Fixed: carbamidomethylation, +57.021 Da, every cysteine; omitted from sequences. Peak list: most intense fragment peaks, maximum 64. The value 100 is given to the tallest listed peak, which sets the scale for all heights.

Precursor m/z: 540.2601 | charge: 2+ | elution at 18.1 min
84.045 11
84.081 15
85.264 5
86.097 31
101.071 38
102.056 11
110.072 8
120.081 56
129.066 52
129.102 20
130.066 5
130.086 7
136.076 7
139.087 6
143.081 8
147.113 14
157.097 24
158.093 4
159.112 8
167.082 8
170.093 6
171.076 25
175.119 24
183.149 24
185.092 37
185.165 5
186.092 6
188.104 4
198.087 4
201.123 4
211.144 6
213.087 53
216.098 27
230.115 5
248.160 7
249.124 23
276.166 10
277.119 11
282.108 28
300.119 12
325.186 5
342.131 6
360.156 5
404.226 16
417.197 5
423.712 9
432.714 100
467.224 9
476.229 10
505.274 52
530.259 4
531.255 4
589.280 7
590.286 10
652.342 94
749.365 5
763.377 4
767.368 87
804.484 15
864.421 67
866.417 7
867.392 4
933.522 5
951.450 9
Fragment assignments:
- 175.119: y1
- 276.166: y2
- 404.226: y3
- 505.274: y4
- 652.342: y5
- 767.368: y6
- 864.421: y7
- 432.714: y7(2+)
- 951.450: y8
- 476.229: y8(2+)
- 129.066: b2
- 216.098: b3
- 158.093: y1-NH3
- 749.365: y6-H2O
- 423.712: y7-H2O(2+)
- 467.224: y8-H2O(2+)
- 198.087: b3-H2O
- 101.071: a2
- 188.104: a3
- 531.255: precursor-H2O(2+)
- 157.097: int SP-CO
- 167.082: int SP-H2O
- 185.092: int SP
- 213.087: int PD
- 230.115: int TQ
- 249.124: int FT
- 282.108: int SPD-H2O
- 300.119: int SPD
- 360.156: int PDF
- 84.045: imm(Q-NH3)
- 120.081: imm(F)
ID: GASPDFTQTR (confident, 99%)
Mods: none
Molecular formula: C45H70N14O17
Calculated monoisotopic mass: 1078.5043 Da
Matched intensity: 74%
Order not fixed by the main ion series: G1-A2

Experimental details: Digestion protease: trypsin. The fragmentation method was HCD.